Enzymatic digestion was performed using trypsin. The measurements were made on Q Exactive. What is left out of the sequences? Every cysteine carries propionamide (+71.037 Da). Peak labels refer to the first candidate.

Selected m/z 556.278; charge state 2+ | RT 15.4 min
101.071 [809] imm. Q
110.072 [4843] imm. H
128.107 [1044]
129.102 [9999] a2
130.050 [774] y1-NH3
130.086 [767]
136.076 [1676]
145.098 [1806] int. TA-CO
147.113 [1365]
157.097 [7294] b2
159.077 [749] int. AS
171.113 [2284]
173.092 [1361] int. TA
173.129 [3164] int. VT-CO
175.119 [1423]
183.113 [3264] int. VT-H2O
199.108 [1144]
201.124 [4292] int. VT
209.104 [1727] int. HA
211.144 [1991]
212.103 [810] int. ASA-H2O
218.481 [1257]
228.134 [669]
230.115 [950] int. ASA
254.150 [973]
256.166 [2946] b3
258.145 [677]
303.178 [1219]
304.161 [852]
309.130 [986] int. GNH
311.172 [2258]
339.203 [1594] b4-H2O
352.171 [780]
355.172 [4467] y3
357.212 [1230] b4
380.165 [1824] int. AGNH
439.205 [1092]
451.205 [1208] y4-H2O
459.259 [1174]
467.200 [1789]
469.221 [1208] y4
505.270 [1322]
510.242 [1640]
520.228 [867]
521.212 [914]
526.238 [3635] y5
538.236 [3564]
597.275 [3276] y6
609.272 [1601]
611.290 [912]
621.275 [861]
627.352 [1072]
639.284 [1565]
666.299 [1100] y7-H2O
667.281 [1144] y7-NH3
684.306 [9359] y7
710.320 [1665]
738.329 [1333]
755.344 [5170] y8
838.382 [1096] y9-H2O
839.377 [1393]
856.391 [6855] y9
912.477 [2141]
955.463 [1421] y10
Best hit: GVVTASAGNHAQ
Chance of being right: 99%
Calculated monoisotopic mass: 1110.5418 Da
Share of listed intensity explained: 67%
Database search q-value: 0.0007
Stretches of unproven order: G1-V2, H10-Q12